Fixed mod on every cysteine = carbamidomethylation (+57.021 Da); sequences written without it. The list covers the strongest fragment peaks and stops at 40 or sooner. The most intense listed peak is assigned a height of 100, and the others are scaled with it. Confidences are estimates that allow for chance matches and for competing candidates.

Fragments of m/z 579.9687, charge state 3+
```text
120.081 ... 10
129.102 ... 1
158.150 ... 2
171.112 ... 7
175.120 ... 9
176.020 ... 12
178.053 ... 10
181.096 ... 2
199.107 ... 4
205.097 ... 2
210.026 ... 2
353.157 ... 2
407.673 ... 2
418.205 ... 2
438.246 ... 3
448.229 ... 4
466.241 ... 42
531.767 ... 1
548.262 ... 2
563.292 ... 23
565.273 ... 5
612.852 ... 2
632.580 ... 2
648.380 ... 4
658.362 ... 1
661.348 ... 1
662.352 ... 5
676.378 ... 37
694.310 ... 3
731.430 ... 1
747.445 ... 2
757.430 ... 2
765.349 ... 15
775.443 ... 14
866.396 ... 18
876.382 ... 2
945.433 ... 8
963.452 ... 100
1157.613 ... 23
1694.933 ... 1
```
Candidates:
#1 HGGTIPIVPTAEFQDR (prob. 0.99)
Molecular formula: C77H120N22O24
Theoretical neutral mass: 1736.8846 Da
Neutral mass: 1736.884 Da
Residues whose order the peaks leave open: H1-T4, Q14-D15
Peak labels: F immonium (120.081) | int PT-CO (171.112) | y1 (175.120) | int PT-H2O (181.096) | int PT (199.107) | b4 (353.157) | y3 (418.205) | a5 (438.246) | b5-H2O (448.229) | b5 (466.241) | y9^2+ (531.767) | b6 (563.292) | y4 (565.273) | a7 (648.380) | b7-H2O (658.362) | b7 (676.378) | y5 (694.310) | b8-H2O (757.430) | y6 (765.349) | b8 (775.443) | y7 (866.396) | y8-H2O (945.433) | y8 (963.452) | y10-H2O (1157.613)

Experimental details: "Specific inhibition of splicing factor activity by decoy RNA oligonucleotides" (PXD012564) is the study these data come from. The sample analysed here came from Homo sapiens. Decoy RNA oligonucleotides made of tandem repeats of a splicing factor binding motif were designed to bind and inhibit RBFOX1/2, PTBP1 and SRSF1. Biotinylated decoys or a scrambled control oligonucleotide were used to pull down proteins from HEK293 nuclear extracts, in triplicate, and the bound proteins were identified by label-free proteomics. The sample: strain: HEK293; material: nuclear extract; extract: biotinylated RNA oligonucleotide pull-down. The peptides result from digestion with trypsin. Instrument: Q Exactive. Fragments with a clear isotope pattern were recalculated as singly charged ions.